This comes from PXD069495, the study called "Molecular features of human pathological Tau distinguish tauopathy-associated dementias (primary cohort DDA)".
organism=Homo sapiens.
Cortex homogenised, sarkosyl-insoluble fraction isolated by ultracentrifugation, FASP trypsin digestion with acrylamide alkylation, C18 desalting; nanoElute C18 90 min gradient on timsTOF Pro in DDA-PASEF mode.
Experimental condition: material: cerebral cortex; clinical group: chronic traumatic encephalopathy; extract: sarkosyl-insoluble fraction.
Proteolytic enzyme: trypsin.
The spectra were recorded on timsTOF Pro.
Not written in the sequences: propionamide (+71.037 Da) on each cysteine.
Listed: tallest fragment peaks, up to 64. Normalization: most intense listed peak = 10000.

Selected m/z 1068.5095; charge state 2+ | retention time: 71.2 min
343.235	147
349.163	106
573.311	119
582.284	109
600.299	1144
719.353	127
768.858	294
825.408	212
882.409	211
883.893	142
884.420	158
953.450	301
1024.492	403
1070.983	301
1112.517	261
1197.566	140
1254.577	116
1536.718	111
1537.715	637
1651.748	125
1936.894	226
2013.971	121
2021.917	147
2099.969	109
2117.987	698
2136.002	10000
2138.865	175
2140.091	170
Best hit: LSGLGGDPGADATAAYQELCR (strong, 90%)
Molecular formula: C89H142N26O33S
Error: +4.3 ppm
Cleavages seen: 8 of 20
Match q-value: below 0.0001
Organism: Homo sapiens
Neutral mass: 2135.004 Da
Residues the ladder does not order: L1-G6, P8-A10, D11-T13, Q17-L19, C20-R21
Peak annotations:
349.16 → y2
582.28 → b7-H2O
600.30 → b7
719.35 → y5
768.86 → y14++
825.41 → b10
882.41 → y6
953.45 → y7
1024.49 → y8
1112.52 → b13
1254.58 → b15
1536.72 → y14
1651.75 → y15
2136.00 → precursor